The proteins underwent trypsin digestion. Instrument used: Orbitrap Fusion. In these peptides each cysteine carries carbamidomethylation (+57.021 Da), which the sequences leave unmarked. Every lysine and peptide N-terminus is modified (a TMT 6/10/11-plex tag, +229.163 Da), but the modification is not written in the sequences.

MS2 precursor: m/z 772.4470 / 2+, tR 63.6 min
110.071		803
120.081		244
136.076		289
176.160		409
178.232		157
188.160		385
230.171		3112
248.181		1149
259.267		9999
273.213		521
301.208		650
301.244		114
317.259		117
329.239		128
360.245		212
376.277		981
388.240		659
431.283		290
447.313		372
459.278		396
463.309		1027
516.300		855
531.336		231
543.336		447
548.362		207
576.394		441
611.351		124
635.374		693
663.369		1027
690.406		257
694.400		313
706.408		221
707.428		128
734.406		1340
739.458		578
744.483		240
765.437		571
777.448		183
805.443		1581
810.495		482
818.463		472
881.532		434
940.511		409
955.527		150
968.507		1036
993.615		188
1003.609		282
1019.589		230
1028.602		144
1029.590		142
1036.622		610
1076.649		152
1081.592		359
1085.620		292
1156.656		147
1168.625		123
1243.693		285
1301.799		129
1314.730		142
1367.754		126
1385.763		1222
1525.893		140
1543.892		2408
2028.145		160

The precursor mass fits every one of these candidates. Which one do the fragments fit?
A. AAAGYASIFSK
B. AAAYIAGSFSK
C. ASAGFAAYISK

C (ASAGFAAYISK). Matches among the b and y ions: 10 for A, 6 for B and 20 for C.

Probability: 0.99
Identified fragments:
- 120.081: immonium F
- 136.076: immonium Y
- 230.171: intact tag
- 273.213: a1
- 301.208: b1
- 360.245: a2
- 376.277: y1
- 388.240: b2
- 431.283: a3
- 459.278: b3
- 463.309: y2
- 516.300: b4
- 576.394: y3
- 635.374: a5
- 663.369: b5
- 706.408: a6
- 734.406: b6
- 739.458: y4
- 777.448: a7
- 805.443: b7
- 810.495: y5
- 881.532: y6
- 940.511: a8
- 968.507: b8
- 1028.602: y7
- 1081.592: b9
- 1085.620: y8
- 1156.656: y9
- 1168.625: b10
- 1243.693: y10
- 1543.892: precursor